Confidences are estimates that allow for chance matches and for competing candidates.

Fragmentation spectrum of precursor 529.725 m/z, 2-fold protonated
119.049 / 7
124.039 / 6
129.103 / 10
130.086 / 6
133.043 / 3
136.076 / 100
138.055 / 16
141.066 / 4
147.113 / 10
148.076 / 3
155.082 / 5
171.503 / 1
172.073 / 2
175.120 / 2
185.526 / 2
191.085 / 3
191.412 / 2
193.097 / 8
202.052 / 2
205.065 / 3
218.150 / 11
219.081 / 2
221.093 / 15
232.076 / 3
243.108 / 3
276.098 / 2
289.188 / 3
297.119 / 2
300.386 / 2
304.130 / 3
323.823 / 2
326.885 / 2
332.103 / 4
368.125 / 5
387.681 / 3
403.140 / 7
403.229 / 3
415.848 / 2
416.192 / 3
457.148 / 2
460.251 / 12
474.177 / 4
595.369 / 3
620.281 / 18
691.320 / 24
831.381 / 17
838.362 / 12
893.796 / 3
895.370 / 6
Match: YGM[Oxidation]AC[Carbamidomethyl]GNAAK
Probability: 0.99
Elemental formula: C42H67N13O15S2
Theoretical neutral mass: 1057.4321 Da
Intensity explained: 78%
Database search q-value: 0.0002
Source protein: Glycine reductase complex selenoprotein GrdB2 (TPE_2133, S5ZPS2)
Stretches of unproven order: none
Labelled peaks: 129.103 -> y1-H2O, 130.086 -> y1-NH3, 133.043 -> imm. C(cam), 136.076 -> imm. Y, 147.113 -> y1, 172.073 -> int(GN), 191.085 -> int(M[Oxidation]A-CO), 193.097 -> a2, 205.065 -> int(GM[Oxidation]), 218.150 -> y2, 219.081 -> int(M[Oxidation]A), 221.093 -> b2, 232.076 -> int(AC[Carbamidomethyl]), 243.108 -> int(GNA), 289.188 -> y3, 304.130 -> b3-CH4SO, 332.103 -> int(C[Carbamidomethyl]GN), 368.125 -> b3, 403.140 -> int(AC[Carbamidomethyl]GN), 403.229 -> y4, 460.251 -> y5, 620.281 -> y6, 691.320 -> y7, 831.381 -> y9-CH4SO, 838.362 -> y8, 895.370 -> y9

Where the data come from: Conditions of this sample: organism: Treponema pedis; material: cell pellet. Proteolysis: trypsin. Note that the instrument was Q Exactive.